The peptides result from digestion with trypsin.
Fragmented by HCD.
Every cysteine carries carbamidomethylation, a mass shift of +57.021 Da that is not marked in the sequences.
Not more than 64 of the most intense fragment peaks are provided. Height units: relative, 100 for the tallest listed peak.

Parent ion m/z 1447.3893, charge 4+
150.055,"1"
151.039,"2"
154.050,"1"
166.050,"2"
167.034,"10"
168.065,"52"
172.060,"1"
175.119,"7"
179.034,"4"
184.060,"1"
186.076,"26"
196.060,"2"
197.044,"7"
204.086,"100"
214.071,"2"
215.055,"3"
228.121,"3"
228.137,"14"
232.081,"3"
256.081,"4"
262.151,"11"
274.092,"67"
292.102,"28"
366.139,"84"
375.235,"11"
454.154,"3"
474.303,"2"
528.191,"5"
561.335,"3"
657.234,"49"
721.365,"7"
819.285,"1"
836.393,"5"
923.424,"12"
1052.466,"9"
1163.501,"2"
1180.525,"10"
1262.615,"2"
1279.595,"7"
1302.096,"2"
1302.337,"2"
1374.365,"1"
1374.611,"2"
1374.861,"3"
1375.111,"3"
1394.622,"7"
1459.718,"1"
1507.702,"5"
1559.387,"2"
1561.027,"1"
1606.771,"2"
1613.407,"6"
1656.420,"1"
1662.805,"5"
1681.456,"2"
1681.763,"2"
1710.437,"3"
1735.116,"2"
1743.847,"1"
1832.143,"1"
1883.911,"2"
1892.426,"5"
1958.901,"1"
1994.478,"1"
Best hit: none found